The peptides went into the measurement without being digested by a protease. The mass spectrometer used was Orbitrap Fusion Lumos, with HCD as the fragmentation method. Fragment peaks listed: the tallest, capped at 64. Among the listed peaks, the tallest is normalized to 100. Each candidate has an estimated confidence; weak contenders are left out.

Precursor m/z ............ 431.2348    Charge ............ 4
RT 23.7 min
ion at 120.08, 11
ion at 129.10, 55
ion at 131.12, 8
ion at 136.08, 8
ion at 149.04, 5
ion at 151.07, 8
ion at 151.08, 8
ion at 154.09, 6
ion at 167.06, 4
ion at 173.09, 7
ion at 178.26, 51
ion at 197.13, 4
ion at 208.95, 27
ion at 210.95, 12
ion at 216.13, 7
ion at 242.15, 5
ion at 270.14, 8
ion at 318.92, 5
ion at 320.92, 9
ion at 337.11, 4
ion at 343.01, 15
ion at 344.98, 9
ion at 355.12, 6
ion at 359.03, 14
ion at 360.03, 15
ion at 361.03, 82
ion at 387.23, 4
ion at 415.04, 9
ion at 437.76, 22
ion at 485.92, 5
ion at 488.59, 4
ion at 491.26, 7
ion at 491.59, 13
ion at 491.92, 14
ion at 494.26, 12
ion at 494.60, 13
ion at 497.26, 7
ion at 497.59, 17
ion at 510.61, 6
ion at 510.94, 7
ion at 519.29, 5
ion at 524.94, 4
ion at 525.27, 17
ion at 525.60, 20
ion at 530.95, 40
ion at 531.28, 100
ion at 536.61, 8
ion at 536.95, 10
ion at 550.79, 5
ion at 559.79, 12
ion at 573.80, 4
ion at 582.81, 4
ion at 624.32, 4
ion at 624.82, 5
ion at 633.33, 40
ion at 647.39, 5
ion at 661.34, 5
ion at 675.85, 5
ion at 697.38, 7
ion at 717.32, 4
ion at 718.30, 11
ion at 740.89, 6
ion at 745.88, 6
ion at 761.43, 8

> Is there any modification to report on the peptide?
No, none to report.

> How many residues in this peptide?
It has 14 residues.

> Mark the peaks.
y4+	519.29
y5+	647.39
y6+	761.43
y7++	437.76
y9++	559.79
y10++	633.33
y11++	697.38
y12++	740.89
y12+++	494.26
y13+++	536.95
b2+	242.15
y3-H2O++	173.09
y9-H2O++	550.79
y10-H2O++	624.32
y10-NH3++	624.82
imm. F	120.08
y12+++ 13C	494.60

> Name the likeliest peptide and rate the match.
- IQSKFEDLNKRKDT (prob. 99%)